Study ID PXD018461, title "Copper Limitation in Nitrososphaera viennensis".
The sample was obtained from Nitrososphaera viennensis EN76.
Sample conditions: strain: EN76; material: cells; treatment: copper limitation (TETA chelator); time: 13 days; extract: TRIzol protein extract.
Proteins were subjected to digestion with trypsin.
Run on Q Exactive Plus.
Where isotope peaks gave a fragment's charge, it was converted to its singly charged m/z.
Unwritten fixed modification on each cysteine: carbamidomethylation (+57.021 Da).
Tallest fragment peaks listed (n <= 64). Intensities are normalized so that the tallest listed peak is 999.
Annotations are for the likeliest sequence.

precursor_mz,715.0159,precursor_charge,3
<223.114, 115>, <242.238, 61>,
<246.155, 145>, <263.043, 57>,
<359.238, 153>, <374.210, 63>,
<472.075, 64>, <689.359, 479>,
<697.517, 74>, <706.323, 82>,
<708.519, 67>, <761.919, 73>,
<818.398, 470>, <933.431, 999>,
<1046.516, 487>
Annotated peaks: 246.16 [y2 +AR], 359.24 [y3 +I], 689.36 [y6 +SQD], 818.40 [y7 +E], 933.43 [y8 +D], 1046.52 [y9 +I], 706.32 [b6-18], 374.21 [int(PYL)]
Candidates, best first:
1) EYGLNFPYLIDESQDIAR	probable
Mods: none
Molecular formula: C97H143N23O32
Calculated mass: 2142.0269 Da
Intensity explained: 85%
Neutral mass: 2142.026 Da
Order not fixed by the main ion series: E1-L9, S13-D15, A17-R18